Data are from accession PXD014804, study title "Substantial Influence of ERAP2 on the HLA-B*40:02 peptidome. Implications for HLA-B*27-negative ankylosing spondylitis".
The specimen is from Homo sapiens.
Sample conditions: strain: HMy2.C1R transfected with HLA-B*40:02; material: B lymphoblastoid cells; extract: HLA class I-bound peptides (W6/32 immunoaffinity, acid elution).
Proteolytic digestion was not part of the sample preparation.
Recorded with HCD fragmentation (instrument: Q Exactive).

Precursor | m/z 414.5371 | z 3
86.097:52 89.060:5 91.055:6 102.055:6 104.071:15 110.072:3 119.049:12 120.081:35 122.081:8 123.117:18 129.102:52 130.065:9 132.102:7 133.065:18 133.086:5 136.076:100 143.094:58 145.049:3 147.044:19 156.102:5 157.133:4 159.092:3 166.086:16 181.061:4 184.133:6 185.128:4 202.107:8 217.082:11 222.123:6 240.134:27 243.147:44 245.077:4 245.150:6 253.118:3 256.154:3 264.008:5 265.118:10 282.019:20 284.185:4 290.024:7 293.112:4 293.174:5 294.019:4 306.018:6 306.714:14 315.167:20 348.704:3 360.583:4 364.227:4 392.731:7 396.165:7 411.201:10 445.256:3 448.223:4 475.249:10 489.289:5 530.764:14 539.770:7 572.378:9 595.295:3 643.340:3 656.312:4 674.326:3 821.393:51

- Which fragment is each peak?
  * 166.086 = y1
* 253.118 = y2
* 595.295 = y4
* 821.393 = y6
* 411.201 = y6++
* 475.249 = y7++
* 539.770 = y8++
* 293.112 = b2
* 530.764 = y8-H2O++
* 265.118 = a2
* 656.312 = internal PERWS
* 102.055 = E immonium
* 120.081 = F immonium
* 136.076 = Y immonium
* 159.092 = W immonium

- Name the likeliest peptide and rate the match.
  1) YEKPERWSF: 99%

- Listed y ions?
  y1, y2, y4, y6, y7 and y8.

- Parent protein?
  Deoxycytidine kinase (DCK, P27707), residues 86 to 94.

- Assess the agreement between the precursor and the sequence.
  m/z (calc) = 414.5365; error = +1.4 ppm.

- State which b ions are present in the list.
  b2.